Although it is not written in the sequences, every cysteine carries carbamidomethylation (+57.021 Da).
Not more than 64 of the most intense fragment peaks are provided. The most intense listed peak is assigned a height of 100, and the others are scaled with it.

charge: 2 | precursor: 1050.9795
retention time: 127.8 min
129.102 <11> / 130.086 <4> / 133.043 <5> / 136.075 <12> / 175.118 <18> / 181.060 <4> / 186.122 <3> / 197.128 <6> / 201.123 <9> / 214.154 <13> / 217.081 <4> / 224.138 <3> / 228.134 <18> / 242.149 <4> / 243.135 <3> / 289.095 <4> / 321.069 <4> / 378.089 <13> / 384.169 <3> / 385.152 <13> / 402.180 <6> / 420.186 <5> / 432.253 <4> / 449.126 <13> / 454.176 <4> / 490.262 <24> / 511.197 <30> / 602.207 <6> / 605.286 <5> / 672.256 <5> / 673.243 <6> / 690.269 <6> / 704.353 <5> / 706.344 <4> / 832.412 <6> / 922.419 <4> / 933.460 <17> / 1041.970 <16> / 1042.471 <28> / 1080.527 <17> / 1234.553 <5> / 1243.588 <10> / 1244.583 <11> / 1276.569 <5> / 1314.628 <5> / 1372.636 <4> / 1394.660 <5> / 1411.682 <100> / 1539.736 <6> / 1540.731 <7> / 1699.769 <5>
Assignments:
175.118 → y1+
490.262 → y4+
605.286 → y5+
704.353 → y6+
832.412 → y8+
933.460 → y9+
1080.527 → y10+
1243.588 → y11+
1314.628 → y12+
1411.682 → y13+
706.344 → y13++
1539.736 → y15+
1699.769 → y16+
242.149 → b2+
402.180 → b3+
690.269 → b6+
1394.660 → y13-NH3+
224.138 → b2-H2O+
384.169 → b3-H2O+
385.152 → b3-NH3+
602.207 → b5-NH3+
672.256 → b6-H2O+
673.243 → b6-NH3+
214.154 → a2+
1041.970 → p-H2O++
228.134 → internal GAV
289.095 → internal CGA
321.069 → internal CC
378.089 → internal CCG
449.126 → internal CCGA
133.043 → imm(C(cam))
136.075 → imm(Y)
1042.471 → p-H2O++ iso1
1244.583 → y11+ iso1
1540.731 → y15+ iso1
Putative peptide: QLCCGAPAYFTGAVDSVER
Confidence: 99%
Calculated mass: 2099.9405 Da
Explained intensity: 80%
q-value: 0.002
Neutral mass: 2099.944 Da
Specificity: one end was not made by the enzyme

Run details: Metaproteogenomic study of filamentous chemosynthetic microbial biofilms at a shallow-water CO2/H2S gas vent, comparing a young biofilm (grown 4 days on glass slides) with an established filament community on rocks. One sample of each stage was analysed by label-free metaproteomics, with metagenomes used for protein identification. Experimental condition: organism: microbial mat metagenome (Epsilon- and Gammaproteobacteria); material: filamentous microbial biofilm; setting: shallow-water marine gas vent, about 3 m depth; extract: total protein, Laemmli buffer and urea, in-gel trypsin digest; method: label-free nanoLC-MS/MS, C18, Q Exactive HF, data-dependent acquisition. Digest: trypsin.